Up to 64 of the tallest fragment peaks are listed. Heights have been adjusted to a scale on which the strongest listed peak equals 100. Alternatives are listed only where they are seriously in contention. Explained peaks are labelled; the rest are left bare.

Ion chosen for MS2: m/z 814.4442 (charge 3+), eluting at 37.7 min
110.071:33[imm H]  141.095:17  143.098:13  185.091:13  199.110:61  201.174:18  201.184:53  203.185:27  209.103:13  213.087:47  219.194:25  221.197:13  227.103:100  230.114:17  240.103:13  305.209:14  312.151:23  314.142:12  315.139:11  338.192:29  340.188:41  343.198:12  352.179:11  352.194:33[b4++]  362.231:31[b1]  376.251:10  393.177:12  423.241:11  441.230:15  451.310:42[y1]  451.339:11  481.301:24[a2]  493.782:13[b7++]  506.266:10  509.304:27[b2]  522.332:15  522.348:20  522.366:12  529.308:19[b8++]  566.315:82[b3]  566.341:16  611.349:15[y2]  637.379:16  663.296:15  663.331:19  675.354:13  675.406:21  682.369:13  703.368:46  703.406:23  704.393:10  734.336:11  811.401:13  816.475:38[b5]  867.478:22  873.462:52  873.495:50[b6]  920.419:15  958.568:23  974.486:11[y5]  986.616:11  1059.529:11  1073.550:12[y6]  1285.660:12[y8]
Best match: [+304.2054]-GFGHIGIAVPDVYEAC[+57.0215]K[+304.2054]
Confidence: 99%
Mods: an iTRAQ 8-plex tag on the N-terminus, carbamidomethylation on C16 and an iTRAQ 8-plex tag on K17
Bond coverage: 13 of 16
Protein's organism: Rattus norvegicus

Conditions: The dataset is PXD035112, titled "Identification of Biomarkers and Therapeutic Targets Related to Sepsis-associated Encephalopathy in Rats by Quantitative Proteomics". Origin (species): Rattus norvegicus. Sample details: strain: Sprague-Dawley; material: whole brain tissue; time: 24 h after surgery; mixed groups: cecal ligation and puncture sepsis and sham surgery. Proteolytic enzyme: trypsin. The spectra were recorded on TripleTOF 5600.